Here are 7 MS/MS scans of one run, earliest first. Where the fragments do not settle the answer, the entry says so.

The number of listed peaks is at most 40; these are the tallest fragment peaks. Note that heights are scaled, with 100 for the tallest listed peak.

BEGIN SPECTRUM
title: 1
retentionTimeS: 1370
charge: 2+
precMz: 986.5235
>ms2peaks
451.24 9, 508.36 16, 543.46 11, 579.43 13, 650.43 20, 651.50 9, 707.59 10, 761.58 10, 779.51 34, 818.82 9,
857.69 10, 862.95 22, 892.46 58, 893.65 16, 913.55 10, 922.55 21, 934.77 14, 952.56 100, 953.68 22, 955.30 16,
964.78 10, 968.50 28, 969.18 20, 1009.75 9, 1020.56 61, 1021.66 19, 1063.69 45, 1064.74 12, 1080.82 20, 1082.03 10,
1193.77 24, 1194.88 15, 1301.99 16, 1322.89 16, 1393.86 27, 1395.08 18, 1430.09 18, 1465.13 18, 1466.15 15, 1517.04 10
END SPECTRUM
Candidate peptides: not identified
Measured neutral mass: 1971.032 Da

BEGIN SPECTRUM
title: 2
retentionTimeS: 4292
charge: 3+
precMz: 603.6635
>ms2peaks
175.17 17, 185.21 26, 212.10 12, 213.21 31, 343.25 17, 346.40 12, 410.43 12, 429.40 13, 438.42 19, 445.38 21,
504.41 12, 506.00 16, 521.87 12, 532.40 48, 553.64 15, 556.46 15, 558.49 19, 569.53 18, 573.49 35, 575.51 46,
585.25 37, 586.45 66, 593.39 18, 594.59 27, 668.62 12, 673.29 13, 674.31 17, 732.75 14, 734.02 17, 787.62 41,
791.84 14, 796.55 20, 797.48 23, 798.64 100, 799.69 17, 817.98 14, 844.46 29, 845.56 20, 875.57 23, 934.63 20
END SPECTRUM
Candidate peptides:
1. VHINPNSLFDVQVK[Carbamyl]R - fairly high
Modified residues: carbamylation on K14; Measured neutral mass: 1807.969 Da
Peak labels: y1 = 175.17 | y2 = 346.40 | b8-H2O^2 = 429.40 | b8^2 = 438.42 | y3 = 445.38 | y4-NH3 = 556.46 | b10^2 = 569.53 | y4 = 573.49 | b13^2 = 732.75 | y6 = 787.62 | b14^2 = 817.98 | b8 = 875.57 | y7 = 934.63

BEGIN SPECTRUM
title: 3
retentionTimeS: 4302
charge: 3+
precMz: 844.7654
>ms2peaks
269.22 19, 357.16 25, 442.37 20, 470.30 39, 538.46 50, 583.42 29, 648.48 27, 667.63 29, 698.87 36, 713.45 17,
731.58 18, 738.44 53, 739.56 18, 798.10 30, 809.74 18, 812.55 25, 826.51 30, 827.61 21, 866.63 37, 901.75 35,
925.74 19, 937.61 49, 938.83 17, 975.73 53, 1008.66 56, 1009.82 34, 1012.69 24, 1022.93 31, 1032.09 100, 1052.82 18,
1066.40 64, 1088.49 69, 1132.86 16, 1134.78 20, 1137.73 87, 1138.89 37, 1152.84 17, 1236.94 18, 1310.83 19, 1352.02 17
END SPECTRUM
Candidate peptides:
1. GAVEIIFKGHQ[Deamidated]DVEAAQAEYVEK - medium
2. GAVEIIFKGHQDVEAAQAEYVEK isolated at M+1 - very low
Measured neutral mass: 2531.274 Da
Peak labels, assuming the first: a5 = 442.37 | b5 = 470.30 | y4 = 538.46 | b6 = 583.42 | y5 or y12-H2O^2 = 667.63 | b13^2 = 698.87 | y6 = 738.44 | y6 13C = 739.56 | y14^2 = 809.74 | y7 = 866.63 | y8 = 937.61 | y17^2 = 975.73 | y9 = 1008.66 | y9 13C = 1009.82 | y18^2 = 1032.09 | b10 = 1052.82 | y19^2 = 1088.49 | y10 = 1137.73 | y10 13C = 1138.89 | y11 = 1236.94 | y12 = 1352.02

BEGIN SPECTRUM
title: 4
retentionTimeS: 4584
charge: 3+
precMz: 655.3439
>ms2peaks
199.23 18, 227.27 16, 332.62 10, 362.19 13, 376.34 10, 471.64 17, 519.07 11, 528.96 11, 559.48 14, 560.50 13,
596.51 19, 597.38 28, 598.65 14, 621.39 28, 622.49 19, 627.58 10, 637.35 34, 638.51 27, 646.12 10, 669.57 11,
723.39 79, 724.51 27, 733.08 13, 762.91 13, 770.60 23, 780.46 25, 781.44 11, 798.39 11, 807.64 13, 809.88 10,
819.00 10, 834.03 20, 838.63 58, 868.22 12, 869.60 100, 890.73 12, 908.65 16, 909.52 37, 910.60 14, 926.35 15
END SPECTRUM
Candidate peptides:
1. K[Carbamidomethyl]QGLLPLTFADPSDYNK - very low
2. [Carbamidomethyl]-KQGLLPLTFADPSDYNK - very low
Measured neutral mass: 1963.010 Da
Peak labels, assuming the first: b5 = 597.38 | b11^2 = 621.39 | y6 = 723.39 | y6 13C = 724.51 | b7 = 807.64 | y7 = 838.63 | b8 = 908.65 | y8 or b16^2 = 909.52

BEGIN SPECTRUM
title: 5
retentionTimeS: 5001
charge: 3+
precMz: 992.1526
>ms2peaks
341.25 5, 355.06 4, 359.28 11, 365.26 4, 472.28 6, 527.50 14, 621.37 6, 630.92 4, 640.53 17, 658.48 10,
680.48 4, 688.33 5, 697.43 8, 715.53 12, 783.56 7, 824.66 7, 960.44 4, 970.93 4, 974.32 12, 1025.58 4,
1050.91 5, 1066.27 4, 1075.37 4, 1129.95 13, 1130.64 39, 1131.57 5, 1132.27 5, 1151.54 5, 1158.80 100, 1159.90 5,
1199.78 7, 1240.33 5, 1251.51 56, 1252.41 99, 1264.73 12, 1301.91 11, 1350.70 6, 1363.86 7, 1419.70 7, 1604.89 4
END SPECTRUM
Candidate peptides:
1. ITSAVWGPLGEC[Carbamidomethyl]VIAGHESGELN[Deamidated]QYSAK - very low
2. ITSAVWGPLGEC[Carbamidomethyl]VIAGHESGELNQYSAK isolated at M+1 - very low
3. ITSAVWGPLGEC[Carbamidomethyl]VIAGHESGELNQ[Deamidated]YSAK - very low
Source protein: Eukaryotic translation initiation factor 3 subunit I (Eif3i, Q9QZD9); Measured neutral mass: 2973.436 Da
Peak labels, assuming the first: b5 = 472.28 | b6-H2O = 640.53 | b6 = 658.48 | b7-H2O = 697.43 | b7 = 715.53 | y7 = 824.66 | b19-H2O^2 = 974.32 | y19^2 = 1025.58 | y21^2 = 1130.64 | y22^2 = 1158.80 | y23^2 = 1252.41 | y24^2 = 1301.91 | y12 = 1363.86 | y15 = 1604.89

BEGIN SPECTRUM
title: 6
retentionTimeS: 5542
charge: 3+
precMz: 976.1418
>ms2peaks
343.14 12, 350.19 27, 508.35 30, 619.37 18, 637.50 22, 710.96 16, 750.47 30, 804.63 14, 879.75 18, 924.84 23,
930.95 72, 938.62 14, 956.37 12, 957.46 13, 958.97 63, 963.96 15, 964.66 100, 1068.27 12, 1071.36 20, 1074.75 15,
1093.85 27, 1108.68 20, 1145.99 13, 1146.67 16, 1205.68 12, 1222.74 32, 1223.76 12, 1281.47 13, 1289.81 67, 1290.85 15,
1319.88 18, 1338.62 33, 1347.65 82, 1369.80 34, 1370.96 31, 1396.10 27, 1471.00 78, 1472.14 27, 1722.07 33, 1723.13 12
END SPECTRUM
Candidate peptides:
1. HPN[Deamidated]GTQETILLNHTFNETQIEWFR - low
2. HPNGTQETILLN[Deamidated]HTFNETQIEWFR - very low
3. HPNGTQ[Deamidated]ETILLNHTFNETQIEWFR - very low
Source protein: Aconitate hydratase, mitochondrial (Aco2, Q99KI0); Measured neutral mass: 2925.404 Da
Peak labels, assuming the first: b3 = 350.19 | y3 or b5 = 508.35 | b6-NH3 or y4-H2O = 619.37 | y4 = 637.50 | y5 = 750.47 | y12^2 = 804.63 | y23^3 = 930.95 | b10-H2O = 1074.75 | y8 = 1108.68 | b20^2 = 1145.99 | b11 or y9-NH3 = 1205.68 | y9 = 1222.74 | y9 13C = 1223.76 | b12 = 1319.88 | y10 = 1369.80 | y10 13C = 1370.96 | y11 = 1471.00 | y11 13C = 1472.14 | y13 = 1722.07 | y13 13C = 1723.13

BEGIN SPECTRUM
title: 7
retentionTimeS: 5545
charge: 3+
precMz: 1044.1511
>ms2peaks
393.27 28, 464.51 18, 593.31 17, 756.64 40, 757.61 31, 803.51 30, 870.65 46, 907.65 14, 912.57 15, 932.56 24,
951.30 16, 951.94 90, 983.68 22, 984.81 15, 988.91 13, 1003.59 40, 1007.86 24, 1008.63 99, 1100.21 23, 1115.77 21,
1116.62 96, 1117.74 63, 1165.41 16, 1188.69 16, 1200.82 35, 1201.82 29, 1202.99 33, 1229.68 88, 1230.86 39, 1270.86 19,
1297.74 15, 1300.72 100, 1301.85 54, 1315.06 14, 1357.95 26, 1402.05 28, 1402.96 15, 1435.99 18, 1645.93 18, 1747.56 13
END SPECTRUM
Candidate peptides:
1. [Carbamidomethyl]-MKEEEVEALLAGQEDSNGC[Carbamidomethyl]INYEAFVK - very low
2. MK[Carbamidomethyl]EEEVEALLAGQEDSNGC[Carbamidomethyl]INYEAFVK - very low
3. MKE[Carbamidomethyl]EEVEALLAGQEDSNGC[Carbamidomethyl]INYEAFVK - very low
4. MKEE[Carbamidomethyl]EVEALLAGQEDSNGC[Carbamidomethyl]INYEAFVK - very low
Measured neutral mass: 3129.431 Da
Peak labels, assuming the first: y3 = 393.27 | y4 = 464.51 | y5 = 593.31 | y6 = 756.64 | b6 = 803.51 | y7 = 870.65 | b7 = 932.56 | y8 = 983.68 | y8 13C = 984.81 | b8 = 1003.59 | y18^2 = 1007.86 | y20^2 = 1100.21 | b9 = 1116.62 | b9 13C = 1117.74 | y10 = 1200.82 | y10 13C = 1201.82 | b10 = 1229.68 | b10 13C = 1230.86 | y11-NH3 = 1297.74 | b11 = 1300.72 | b11 13C = 1301.85 | b12 = 1357.95 | y12 = 1402.05 | y12 13C = 1402.96 | y14 = 1645.93

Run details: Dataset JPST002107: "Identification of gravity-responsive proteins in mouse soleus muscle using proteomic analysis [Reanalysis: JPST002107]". The material is from Mus musculus. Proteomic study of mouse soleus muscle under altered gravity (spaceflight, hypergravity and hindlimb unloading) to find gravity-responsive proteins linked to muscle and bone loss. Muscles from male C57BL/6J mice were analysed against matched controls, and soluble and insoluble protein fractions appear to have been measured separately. The digestion used trypsin. Mass spectrometer: LTQ Orbitrap Elite. Fragmentation method: CID. Fragment tolerance: 0.5 m/z.